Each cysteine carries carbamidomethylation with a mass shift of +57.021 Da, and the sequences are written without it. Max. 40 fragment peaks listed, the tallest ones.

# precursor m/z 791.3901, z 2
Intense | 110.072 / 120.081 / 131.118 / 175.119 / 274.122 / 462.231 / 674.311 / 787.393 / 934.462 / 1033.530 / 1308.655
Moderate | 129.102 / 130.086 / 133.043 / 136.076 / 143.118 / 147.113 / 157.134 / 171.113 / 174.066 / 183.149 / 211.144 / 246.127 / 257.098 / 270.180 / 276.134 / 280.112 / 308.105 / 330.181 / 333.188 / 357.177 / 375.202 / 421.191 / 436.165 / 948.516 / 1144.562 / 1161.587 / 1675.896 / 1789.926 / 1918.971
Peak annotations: 175.119 -> y1 +R | 333.188 -> y3 +TG | 462.231 -> y4 +E | 674.311 -> y6 +PD | 787.393 -> y7 +L | 934.462 -> y8 +F | 1033.530 -> y9 +V | 1161.587 -> y10 +Q | 1308.655 -> y11 +F | 274.122 -> b2 +LC | 421.191 -> b3 +F | 1144.562 -> y10-NH3 | 246.127 -> a2 | 183.149 -> internal LP-CO | 211.144 -> internal LP | 276.134 -> internal FQ | 280.112 -> internal CF-CO | 308.105 -> internal CF | 375.202 -> internal FQV | 436.165 -> internal CFQ | 120.081 -> imm. F | 133.043 -> imm. C(cam)
Leading candidate: LCFQVFLPDETGR
How sure: 99%
Modified residues: only the fixed ones; Chemical formula: C71H108N18O21S; Matched intensity: 71%; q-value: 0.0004

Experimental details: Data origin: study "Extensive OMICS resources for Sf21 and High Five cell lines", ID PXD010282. The study's record names Spodoptera frugiperda and Trichoplusia ni. Conditions of this sample: strain: Sf21; material: cells; extract: tryptic peptides, high pH reversed-phase prefractionated; method: MaxQuant Andromeda peak list, HCD FTMS. The enzyme used for digestion was trypsin. Fragment m/z values are singly charged equivalents where a charge could be assigned, and as recorded otherwise.